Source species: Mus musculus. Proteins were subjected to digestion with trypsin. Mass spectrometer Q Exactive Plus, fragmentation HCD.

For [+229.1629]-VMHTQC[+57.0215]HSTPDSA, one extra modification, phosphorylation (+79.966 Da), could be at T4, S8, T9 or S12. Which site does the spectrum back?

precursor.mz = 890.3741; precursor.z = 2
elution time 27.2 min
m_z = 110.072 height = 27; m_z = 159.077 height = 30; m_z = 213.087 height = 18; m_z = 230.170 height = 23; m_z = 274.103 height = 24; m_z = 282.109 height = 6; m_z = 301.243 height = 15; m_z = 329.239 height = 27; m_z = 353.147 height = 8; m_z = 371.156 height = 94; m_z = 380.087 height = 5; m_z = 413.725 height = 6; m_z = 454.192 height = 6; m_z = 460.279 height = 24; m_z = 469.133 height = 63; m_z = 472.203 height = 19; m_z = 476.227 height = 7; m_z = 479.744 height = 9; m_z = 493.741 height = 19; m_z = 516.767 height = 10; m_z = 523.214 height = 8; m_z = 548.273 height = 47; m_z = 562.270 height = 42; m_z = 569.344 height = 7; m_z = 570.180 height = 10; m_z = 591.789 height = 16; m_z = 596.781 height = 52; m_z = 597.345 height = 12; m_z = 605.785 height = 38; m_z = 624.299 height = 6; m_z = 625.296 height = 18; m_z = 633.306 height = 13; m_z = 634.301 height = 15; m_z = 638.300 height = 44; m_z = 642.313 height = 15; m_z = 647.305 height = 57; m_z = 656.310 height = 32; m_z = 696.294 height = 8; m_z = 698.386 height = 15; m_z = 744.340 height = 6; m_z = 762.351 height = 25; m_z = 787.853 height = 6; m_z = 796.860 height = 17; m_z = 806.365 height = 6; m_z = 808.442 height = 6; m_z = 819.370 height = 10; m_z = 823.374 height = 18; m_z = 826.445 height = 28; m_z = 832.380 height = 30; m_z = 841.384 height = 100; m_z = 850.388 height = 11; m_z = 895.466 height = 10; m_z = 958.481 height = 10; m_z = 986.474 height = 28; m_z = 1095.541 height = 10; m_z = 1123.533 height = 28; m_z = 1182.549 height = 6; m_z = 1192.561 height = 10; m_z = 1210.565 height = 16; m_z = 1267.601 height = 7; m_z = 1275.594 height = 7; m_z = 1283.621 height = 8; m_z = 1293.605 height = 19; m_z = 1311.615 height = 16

The modification is located at S12, i.e. [+229.1629]-VMHTQC[+57.0215]HSTPDS[+79.9663]A. With the modification on S12 there is a fit to y(4) at 469.133, b(9)^2+ at 656.310 and b(11)^2+ at 762.351; with it on T9 there is not. Placement on S12 fits y(4) at 469.133, b(8)^2+ at 605.785 and b(9)^2+ at 656.310; placement on S8 does not. The observation of y(4) at 469.133, b(7)^2+ at 562.270 and b(8)^2+ at 605.785 is consistent with S12 and inconsistent with T4.

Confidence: 99%
Assigned peaks:
* 841.38 = precursor-98^2+
* 371.16 = y(4)-98
* 469.13 = y(4)
* 647.31 = b(9)-18^2+
* 596.78 = b(8)-18^2+
* 562.27 = b(7)^2+
* 605.79 = b(8)^2+
* 656.31 = b(9)^2+
* 159.08 = y(2)-98
* 986.47 = b(6)
* 826.45 = b(5)
* 1123.53 = b(7)
* 110.07 = imm. H
* 329.24 = b(1)
* 762.35 = b(11)^2+
* 460.28 = b(2)
* 274.10 = y(3)-98
* 230.17 = cleaved tag
* 1293.61 = b(9)-18
* 472.20 = y(5)-98
* 493.74 = b(6)^2+
* 213.09 = internal-PD
* 796.86 = b(12)-98^2+
* 1210.57 = b(8)
* 1311.62 = b(9)
* 301.24 = a(1)
* 698.39 = b(4)
* 570.18 = y(5)
* 1192.56 = b(8)-18
* 958.48 = a(6)
* 1095.54 = a(7)
* 1283.62 = a(9)
* 696.29 = y(7)-98
* 569.34 = a(3)
* 380.09 = internal-PDS[+79.9663]